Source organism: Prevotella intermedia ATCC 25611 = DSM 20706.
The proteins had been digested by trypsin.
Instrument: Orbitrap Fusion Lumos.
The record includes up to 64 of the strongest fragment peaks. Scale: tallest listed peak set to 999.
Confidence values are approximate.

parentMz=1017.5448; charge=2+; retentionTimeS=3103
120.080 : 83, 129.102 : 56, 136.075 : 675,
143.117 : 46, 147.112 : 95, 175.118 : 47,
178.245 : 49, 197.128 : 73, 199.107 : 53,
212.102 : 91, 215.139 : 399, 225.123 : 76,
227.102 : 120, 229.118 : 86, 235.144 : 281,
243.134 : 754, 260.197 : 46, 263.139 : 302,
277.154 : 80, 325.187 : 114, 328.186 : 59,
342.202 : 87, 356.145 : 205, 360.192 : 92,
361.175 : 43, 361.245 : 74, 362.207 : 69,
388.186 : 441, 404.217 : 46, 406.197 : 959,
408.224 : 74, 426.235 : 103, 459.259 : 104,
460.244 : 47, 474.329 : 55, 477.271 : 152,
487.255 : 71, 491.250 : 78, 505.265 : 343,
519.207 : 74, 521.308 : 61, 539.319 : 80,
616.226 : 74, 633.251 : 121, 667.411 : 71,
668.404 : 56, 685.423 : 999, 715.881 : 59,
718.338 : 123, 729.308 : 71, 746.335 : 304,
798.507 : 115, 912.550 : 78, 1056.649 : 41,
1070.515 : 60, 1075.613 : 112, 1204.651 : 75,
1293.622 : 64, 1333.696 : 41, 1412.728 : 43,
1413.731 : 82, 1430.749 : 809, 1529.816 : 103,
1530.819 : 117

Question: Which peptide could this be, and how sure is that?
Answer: EIYVVPEEYNLPNLTLK
Match probability: 0.99

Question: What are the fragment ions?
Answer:
129.102 y1-H2O
136.075 imm Y
147.112 y1
197.128 internal VP
199.107 internal PE-CO
212.102 internal PN
215.139 a2
225.123 b2-H2O
227.102 internal PE
235.144 internal YV-CO
243.134 b2
260.197 y2
263.139 internal YV
277.154 internal IY
325.187 internal NLP
356.145 internal PEE
361.245 y3
362.207 internal YVV
388.186 b3-H2O
406.197 b3
426.235 internal PNLT
459.259 internal YVVP
474.329 y4
477.271 a4
487.255 b4-H2O
505.265 b4
519.207 internal PEEY
539.319 internal PNLTL
633.251 internal PEEYN
667.411 y6-H2O
685.423 y6
715.881 y12++
746.335 internal PEEYNL
798.507 y7
912.550 y8
1075.613 y9
1204.651 y10
1333.696 y11
1412.728 y12-H2O
1413.731 y12-NH3
1430.749 y12
1529.816 y13
1530.819 y13 M+1

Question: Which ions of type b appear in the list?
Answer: b2, b3 and b4.

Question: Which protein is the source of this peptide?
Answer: ABC transporter ATP-binding protein (CTI16_11820, A0A2G8I034), residues 77 to 93 (other genes whose proteins hold it: 3).

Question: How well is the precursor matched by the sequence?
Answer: Computed m/z 1017.5433, giving +1.4 ppm error.

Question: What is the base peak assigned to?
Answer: Assignment for m/z 685.423: y6, i.e. the last 6 residues (PNLTLK), charge 1+.